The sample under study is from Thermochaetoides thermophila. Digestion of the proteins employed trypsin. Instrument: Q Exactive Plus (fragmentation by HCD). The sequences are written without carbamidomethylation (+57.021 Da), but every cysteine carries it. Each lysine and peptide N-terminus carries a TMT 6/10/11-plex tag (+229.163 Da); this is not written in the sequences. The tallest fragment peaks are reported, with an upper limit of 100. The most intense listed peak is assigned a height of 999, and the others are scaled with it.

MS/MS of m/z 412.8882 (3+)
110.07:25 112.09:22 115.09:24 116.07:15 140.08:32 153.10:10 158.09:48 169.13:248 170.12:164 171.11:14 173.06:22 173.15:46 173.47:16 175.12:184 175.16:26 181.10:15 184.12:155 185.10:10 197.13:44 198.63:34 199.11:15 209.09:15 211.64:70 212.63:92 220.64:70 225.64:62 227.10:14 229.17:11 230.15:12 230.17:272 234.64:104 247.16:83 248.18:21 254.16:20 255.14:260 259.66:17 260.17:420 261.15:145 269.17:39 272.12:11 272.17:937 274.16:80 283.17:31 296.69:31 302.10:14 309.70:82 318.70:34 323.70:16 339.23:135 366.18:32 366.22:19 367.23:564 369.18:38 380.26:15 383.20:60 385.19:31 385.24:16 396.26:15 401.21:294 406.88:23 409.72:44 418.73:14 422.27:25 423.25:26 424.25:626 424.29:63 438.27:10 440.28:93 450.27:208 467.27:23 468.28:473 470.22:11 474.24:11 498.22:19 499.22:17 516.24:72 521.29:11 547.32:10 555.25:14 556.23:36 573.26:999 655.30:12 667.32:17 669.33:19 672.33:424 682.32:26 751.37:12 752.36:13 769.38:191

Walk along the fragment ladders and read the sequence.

The precursor at m/z 412.8882 with charge 3+ has a neutral mass of 1235.643 Da.

y series | from C-terminus | start H2O + H+ (19.018):
y1 175.12: +156.10 = R
y2 272.17: +97.05 = P
y3 401.21: +129.04 = E
y4 516.24: +115.03 = D
y5 573.26: +57.02 = G
y6 672.33: +99.07 = V
y7 769.38: +97.05 = P
Difference between MH+ and the last y ion: 467.27 = possibly H + T, after taking off the terminal +229.16 (order not shown)

b series, read from the N-terminus, starting from a proton (1.007):
b1 367.23: +366.22 = H with the terminal +229.16
b2 468.28: +101.05 = T

The assignment is HTPVGDEPR, and calculation gives its mass as 1235.646 Da.

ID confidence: near certain
Fragment matches:
mz,ion
110.07,imm. H
112.09,imm. R-NH3
158.09,y1-NH3
169.13,int PV-CO
171.11,int TP-CO
173.06,int GD
175.12,y1
181.10,int TP-H2O
184.12,b1^2
197.13,int PV
199.11,int TP
209.09,int EP-H2O
225.64,b2-H2O^2
227.10,int EP
230.17,tag ion
234.64,b2^2
254.16,y2-H2O
255.14,y2-NH3
272.12,int VGD
272.17,y2
274.16,b3-H2O^2
283.17,b3^2
302.10,int GDE
323.70,b4-H2O^2
339.23,a1
367.23,b1
369.18,int PVGD
383.20,y3-H2O
385.19,y7^2
401.21,y3
406.88,prec-H2O^3
409.72,b6-H2O^2
418.73,b6^2
440.28,a2
450.27,b2-H2O
468.28,b2
474.24,b7-H2O^2
498.22,int PVGDE
499.22,y4-NH3
516.24,y4
547.32,b3-H2O
555.25,y5-H2O
556.23,y5-NH3
573.26,y5
655.30,y6-NH3
672.33,y6
751.37,y7-H2O
752.36,y7-NH3
769.38,y7